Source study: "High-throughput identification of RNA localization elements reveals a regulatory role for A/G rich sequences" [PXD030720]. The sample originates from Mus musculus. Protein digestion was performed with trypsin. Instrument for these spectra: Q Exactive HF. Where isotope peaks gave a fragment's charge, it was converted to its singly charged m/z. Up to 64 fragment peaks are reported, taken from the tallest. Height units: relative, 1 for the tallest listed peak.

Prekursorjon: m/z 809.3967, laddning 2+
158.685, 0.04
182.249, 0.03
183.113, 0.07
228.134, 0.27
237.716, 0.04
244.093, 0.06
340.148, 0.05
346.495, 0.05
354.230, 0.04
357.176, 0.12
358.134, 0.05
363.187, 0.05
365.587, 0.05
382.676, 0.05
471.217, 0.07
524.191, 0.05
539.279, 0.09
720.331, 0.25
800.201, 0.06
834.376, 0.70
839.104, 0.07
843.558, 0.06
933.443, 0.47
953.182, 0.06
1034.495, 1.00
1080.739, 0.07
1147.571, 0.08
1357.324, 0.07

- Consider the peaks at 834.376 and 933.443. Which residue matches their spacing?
  The spacing of 99.067 matches valine (V), whose residue mass is 99.068.

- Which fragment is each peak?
  1034.495	y10
834.376	y8
933.443	y9
228.134	b2
720.331	y7
357.176	b3
1147.571	y11
471.217	b4
244.093	int(NE)
358.134	int(NEN)
363.187	y3
340.148	b3-NH3

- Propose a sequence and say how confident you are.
  LNENLTVNGGGWSEK
Estimated confidence: 99%
Not ruled out: none found

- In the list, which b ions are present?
  b2, b3 and b4.

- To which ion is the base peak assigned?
  m/z 1034.495 is labelled y10, which refers to the last 10 residues (TVNGGGWSEK), charge 1+.

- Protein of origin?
  Protein LYRIC (Mtdh, Q80WJ7), residues 274 to 288.

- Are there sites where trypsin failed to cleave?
  Missed cleavages: none.